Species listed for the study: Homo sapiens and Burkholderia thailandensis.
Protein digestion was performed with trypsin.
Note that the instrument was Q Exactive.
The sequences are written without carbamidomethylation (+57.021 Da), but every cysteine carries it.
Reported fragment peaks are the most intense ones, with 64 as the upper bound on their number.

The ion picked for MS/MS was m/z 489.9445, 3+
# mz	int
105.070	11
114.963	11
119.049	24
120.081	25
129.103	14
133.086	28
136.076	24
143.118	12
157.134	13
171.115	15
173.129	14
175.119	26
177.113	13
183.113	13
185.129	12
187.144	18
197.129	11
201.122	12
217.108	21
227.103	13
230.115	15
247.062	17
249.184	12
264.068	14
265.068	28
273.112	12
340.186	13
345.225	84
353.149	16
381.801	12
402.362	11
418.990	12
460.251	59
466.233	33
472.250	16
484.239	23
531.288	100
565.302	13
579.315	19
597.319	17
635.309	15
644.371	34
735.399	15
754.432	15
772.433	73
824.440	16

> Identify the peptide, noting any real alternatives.
LSGPELVGALADGLR
Chance of being right: 0.99

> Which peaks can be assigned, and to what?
[(531.288, "y5"), (345.225, "y3"), (772.433, "y8"), (460.251, "y4"), (644.371, "y6"), (466.233, "b5-H2O"), (175.119, "y1"), (484.239, "b5"), (579.315, "b6-H2O"), (597.319, "b6"), (824.440, "b9"), (754.432, "y8-H2O"), (735.399, "b8-H2O"), (173.129, "a2"), (183.113, "b2-H2O"), (227.103, "int(PE)"), (157.134, "int(AL-CO)"), (340.186, "int(PEL)"), (201.122, "b2"), (185.129, "int(AL)")]

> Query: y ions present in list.
y1, y3, y4, y5, y6 and y8.

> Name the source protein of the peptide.
Phosphoglucomutase/phosphomannomutase family protein (C7S16_1812, A0AAW9CZL3, Burkholderia thailandensis), residues 52 to 66.

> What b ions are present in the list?
b2, b5, b6 and b9.